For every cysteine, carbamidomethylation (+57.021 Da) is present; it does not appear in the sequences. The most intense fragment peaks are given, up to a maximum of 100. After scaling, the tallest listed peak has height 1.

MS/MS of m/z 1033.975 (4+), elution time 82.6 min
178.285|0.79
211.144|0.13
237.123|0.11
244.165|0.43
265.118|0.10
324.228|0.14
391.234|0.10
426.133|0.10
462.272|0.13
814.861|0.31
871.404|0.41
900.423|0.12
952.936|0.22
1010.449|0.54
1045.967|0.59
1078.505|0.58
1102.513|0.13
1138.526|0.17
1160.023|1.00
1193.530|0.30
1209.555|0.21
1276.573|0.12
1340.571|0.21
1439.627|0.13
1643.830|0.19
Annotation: 237.12 -> a2, 244.17 -> y2, 265.12 -> b2, 391.23 -> y3, 426.13 -> internal YM[Oxidation]D, 462.27 -> y4, 814.86 -> b14(2+), 871.40 -> b15(2+), 900.42 -> b8, 952.94 -> b16(2+), 1010.45 -> b17(2+), 1045.97 -> b18(2+), 1078.51 -> y9, 1102.51 -> b19(2+), 1138.53 -> b10, 1160.02 -> b20(2+), 1193.53 -> y10, 1209.56 -> b21(2+), 1276.57 -> y11-CH4SO, 1340.57 -> y11, 1439.63 -> y12-CH4SO
Likeliest peptide: TYLNGDHVTHPDFMLYDALDVVLYM[Oxidation]DPMCLDAFPK
Confidence: 99%
Other possibilities: nothing close
Mods: oxidation on M25
Calculated mass: 4131.8767 Da
Matched intensity: 83%
Backbone bonds with an ion: 17 of 34
Source protein: Glutathione S-transferase class-mu 26 kDa isozyme (P08515)
Measured neutral mass: 4131.871 Da

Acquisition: The sample analysed here came from Escherichia coli. Experimental condition: run type: fraction series; strain: K12; material: affinity pull-down eluate from cell lysate; genotype: SPA-tagged nusG; treatment: anti-FLAG pull-down, bait NusG; extract: sulfo-SDA crosslinked tryptic peptides, peptide size exclusion fraction; fraction: SEC fraction 06. Digest: trypsin. The instrument in this experiment was Orbitrap Fusion Lumos.